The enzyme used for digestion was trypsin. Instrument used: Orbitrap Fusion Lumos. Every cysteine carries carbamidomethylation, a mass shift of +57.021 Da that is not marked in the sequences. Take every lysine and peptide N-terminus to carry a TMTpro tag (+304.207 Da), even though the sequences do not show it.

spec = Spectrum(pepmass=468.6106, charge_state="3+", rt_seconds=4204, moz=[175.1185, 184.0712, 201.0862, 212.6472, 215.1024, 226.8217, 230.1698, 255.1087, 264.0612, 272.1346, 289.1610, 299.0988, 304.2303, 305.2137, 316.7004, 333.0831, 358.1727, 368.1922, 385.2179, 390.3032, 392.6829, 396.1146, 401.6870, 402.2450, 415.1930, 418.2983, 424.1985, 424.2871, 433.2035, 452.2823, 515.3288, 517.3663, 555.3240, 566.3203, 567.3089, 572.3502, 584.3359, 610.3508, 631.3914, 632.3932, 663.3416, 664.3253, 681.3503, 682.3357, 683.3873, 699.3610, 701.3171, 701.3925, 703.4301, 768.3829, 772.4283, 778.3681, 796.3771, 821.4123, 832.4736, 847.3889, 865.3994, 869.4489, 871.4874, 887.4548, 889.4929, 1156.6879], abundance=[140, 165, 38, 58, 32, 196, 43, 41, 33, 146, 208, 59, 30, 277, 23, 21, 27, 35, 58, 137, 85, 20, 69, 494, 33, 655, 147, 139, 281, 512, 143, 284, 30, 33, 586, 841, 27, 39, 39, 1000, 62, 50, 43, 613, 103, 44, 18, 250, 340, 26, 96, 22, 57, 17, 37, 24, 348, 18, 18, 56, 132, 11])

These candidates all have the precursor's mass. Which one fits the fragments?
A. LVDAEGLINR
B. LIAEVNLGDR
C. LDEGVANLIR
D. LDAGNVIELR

Choose A, LVDAEGLINR. Matches among the b and y ions: 14 for A, 2 for B, 5 for C and 3 for D.

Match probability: 99%
Assignments:
- y(1), 175.1185
- internal AE, 201.0862
- internal VD, 215.1024
- y(2)-NH3, 272.1346
- y(2), 289.1610
- cleaved tag, 305.2137
- y(3)-NH3, 385.2179
- a(1), 390.3032
- y(3), 402.2450
- b(1), 418.2983
- y(4), 515.3288
- b(2), 517.3663
- y(5)-NH3, 555.3240
- y(5), 572.3502
- b(3), 632.3932
- y(6)-H2O, 683.3873
- y(6), 701.3925
- b(4), 703.4301
- y(7), 772.4283
- b(5), 832.4736
- y(8)-H2O, 869.4489
- b(6)-H2O, 871.4874
- y(8), 887.4548
- b(6), 889.4929